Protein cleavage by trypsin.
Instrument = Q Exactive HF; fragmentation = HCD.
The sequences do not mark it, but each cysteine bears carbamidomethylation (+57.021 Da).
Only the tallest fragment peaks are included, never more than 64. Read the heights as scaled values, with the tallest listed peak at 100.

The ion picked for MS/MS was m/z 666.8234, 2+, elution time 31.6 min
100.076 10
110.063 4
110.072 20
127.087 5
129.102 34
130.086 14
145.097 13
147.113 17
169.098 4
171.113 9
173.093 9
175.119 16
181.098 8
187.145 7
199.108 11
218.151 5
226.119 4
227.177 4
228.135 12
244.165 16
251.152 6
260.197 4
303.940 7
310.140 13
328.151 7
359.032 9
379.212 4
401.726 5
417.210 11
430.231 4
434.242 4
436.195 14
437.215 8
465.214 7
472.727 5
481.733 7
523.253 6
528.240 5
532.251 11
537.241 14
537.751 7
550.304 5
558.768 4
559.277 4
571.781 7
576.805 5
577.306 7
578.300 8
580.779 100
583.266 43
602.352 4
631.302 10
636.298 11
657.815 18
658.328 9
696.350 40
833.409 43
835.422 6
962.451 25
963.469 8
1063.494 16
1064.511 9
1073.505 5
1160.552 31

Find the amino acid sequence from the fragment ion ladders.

Precursor: m/z 666.8234; charge: 2+; neutral mass: 1331.632 Da.

The y series goes from the C-terminus, and its starting value is water plus a proton (19.018):
y1 175.119: +156.101 = R
y3 436.195: +261.076 = a gap that may be C(+57.02) + T, or M(+15.99) + N (this step gives no order)
y4 583.266: +147.071 = F
y5 696.350: +113.084 = L/I
y6 833.409: +137.059 = H
y7 962.451: +129.042 = E
y8 1063.494: +101.043 = T
y9 1160.552: +97.058 = P
The last y ion falls 172.09 short of MH+, which corresponds to a gap that may be A + T (this step gives no order)

What the steps support is [gap 172.09]PTEHLF[gap 261.076]R; they leave the rest open. Each L may be isoleucine.

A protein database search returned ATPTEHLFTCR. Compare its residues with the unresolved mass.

AT weighs 172.085, for the gap of 172.09.
TC(cam) weighs 261.078, for the gap of 261.076.
Peptide mass: 1331.629 Da (calculated).

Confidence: confident
Peak identities: y1+ at 175.119 | y3+ at 436.195 | y4+ at 583.266 | y5+ at 696.350 | y6+ at 833.409 | y6++ at 417.210 | y7+ at 962.451 | y7++ at 481.733 | y8+ at 1063.494 | y8++ at 532.251 | y9+ at 1160.552 | y9++ at 580.779 | y10++ at 631.302 | b2+ at 173.093 | y7-H2O++ at 472.727 | y8-H2O++ at 523.253 | y9-H2O++ at 571.781 | a2+ at 145.097 | precursor-H2O++ at 657.815 | int(TP-CO) at 171.113 | int(TP-H2O) at 181.098 | int(TP) at 199.108 | int(HL) at 251.152 | int(PTE-H2O) at 310.140 | int(PTE) at 328.151 | immonium H at 110.072